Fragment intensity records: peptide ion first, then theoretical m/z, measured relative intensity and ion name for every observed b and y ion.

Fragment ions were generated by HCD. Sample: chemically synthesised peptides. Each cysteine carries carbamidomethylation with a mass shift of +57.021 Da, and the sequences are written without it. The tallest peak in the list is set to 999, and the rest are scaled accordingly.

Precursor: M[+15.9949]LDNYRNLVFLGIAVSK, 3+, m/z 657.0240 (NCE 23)
147.11 (I=57) (y1)
234.14 (I=29) (y2)
261.13 (I=57) (b2)
344.22 (I=29) (y7++)
417.76 (I=143) (y8++)
462.21 (I=171) (b7++)
518.75 (I=799) (b8++)
568.28 (I=885) (b9++)
574.36 (I=514) (y6)
641.82 (I=514) (b10++)
687.44 (I=257) (y7)
698.36 (I=257) (b11++)
726.87 (I=57) (b12++)
797.46 (I=57) (y14++)
834.51 (I=999) (y8)
854.97 (I=428) (y15++)
933.58 (I=200) (y9)
1036.49 (I=171) (b8)
1135.56 (I=200) (b9)

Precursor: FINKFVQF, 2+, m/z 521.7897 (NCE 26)
166.09 (I=420) (y1)
261.16 (I=330) (b2)
294.14 (I=180) (y2)
375.20 (I=90) (b3)
393.21 (I=30) (y3)
439.25 (I=120) (b7++)
448.26 (I=20) (y7++)
503.30 (I=110) (b4)
540.28 (I=30) (y4)
650.37 (I=180) (b5)
668.38 (I=80) (y5)
749.43 (I=480) (b6)
782.42 (I=999) (y6)
877.49 (I=270) (b7)
895.50 (I=120) (y7)

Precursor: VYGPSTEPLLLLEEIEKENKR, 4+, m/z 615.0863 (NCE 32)
175.12 (I=100) (y1)
263.14 (I=170) (b2)
303.21 (I=10) (y2)
320.16 (I=50) (b3)
337.70 (I=20) (y5++)
402.22 (I=10) (y6++)
417.26 (I=40) (y3)
429.90 (I=10) (y10+++)
458.76 (I=60) (y7++)
467.60 (I=20) (y11+++)
504.25 (I=10) (b5)
505.29 (I=20) (y12+++)
523.29 (I=90) (y8++)
546.30 (I=80) (y4)
575.34 (I=290) (y14+++)
587.81 (I=280) (y9++)
605.29 (I=20) (b6)
644.35 (I=579) (y10++)
674.39 (I=120) (y5)
700.89 (I=729) (y11++)
713.39 (I=140) (y18+++)
732.40 (I=40) (y19+++)
734.34 (I=210) (b7)
757.43 (I=689) (y12++)
803.44 (I=130) (y6)
813.97 (I=180) (y13++)
831.39 (I=50) (b8)
862.50 (I=999) (y14++)
916.52 (I=90) (y7)
927.02 (I=120) (y15++)
944.47 (I=120) (b9)
977.55 (I=130) (y16++)
1021.06 (I=180) (y17++)
1045.56 (I=70) (y8)
1057.56 (I=50) (b10)
1098.10 (I=20) (y19++)
1170.64 (I=10) (b11)
1174.61 (I=110) (y9)
1287.69 (I=70) (y10)
1400.77 (I=30) (y11)

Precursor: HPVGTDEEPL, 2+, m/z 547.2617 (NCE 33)
132.10 (I=30) (y1)
229.15 (I=999) (y2)
235.12 (I=140) (b2)
334.19 (I=30) (b3)
391.21 (I=10) (b4)
492.26 (I=10) (b5)
607.28 (I=50) (b6)
736.33 (I=100) (b7)
865.37 (I=300) (b8)

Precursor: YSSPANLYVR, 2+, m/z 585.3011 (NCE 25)
175.12 (I=60) (y1)
251.10 (I=240) (b2)
274.19 (I=50) (y2)
338.13 (I=40) (b3)
416.74 (I=919) (y7++)
437.25 (I=160) (y3)
460.25 (I=939) (y8++)
503.77 (I=20) (y9++)
550.33 (I=100) (y4)
664.38 (I=320) (y5)
735.41 (I=180) (y6)
832.47 (I=999) (y7)
919.50 (I=599) (y8)
1006.53 (I=300) (y9)

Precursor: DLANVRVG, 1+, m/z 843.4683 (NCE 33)
229.12 (I=130) (b2)
300.16 (I=120) (b3)
331.21 (I=70) (y3)
414.20 (I=380) (b4)
430.28 (I=50) (y4)
513.27 (I=370) (b5)
544.32 (I=20) (y5)
615.36 (I=60) (y6)
728.44 (I=999) (y7)

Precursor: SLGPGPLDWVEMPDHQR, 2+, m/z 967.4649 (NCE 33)
175.12 (I=290) (y1)
201.12 (I=210) (b2)
258.14 (I=80) (b3)
303.18 (I=160) (y2)
412.22 (I=60) (b5)
440.24 (I=999) (y3)
509.27 (I=30) (b6)
555.26 (I=80) (y4)
622.36 (I=20) (b7)
652.32 (I=999) (y5)
737.38 (I=70) (b8)
761.86 (I=170) (y12++)
783.36 (I=589) (y6)
790.37 (I=100) (y13++)
838.90 (I=330) (y14++)
867.41 (I=320) (y15++)
912.40 (I=839) (y7)
1011.47 (I=589) (y8)
1197.55 (I=609) (y9)
1312.57 (I=350) (y10)
1425.66 (I=30) (y11)
1522.71 (I=120) (y12)
1579.73 (I=80) (y13)